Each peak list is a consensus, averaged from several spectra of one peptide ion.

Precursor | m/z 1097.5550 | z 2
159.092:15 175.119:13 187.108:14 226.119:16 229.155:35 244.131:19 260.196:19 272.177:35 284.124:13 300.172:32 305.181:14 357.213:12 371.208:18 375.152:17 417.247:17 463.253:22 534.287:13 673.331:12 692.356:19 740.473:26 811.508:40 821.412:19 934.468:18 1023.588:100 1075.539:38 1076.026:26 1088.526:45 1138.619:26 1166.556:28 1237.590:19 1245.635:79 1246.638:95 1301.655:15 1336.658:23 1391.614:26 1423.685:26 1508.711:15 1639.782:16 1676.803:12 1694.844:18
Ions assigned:
ion	m/z
y3	305.181
y5	463.253
y6	534.287
y8	692.356
y9	821.412
y13	1245.635
b2	300.172
b3	371.208
b6	673.331
y2-NH3	187.108
a2	272.177
Imm-W	159.092
y13 13C	1246.638
Top hit: WLAQ(ox)GTIYPDVIESAASATGK [confident, 99%]
Modified residues: oxidation on Q4
Elemental formula: C98H152N24O33
Protein's organism: Escherichia coli
Order taken from the database: W1-L2, Q4-T6, I7-Y8, P9-I12, S14-A15, S17-A18, T19-K21

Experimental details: In terms of species, the sample is from Escherichia coli. Method used for fragmentation: HCD.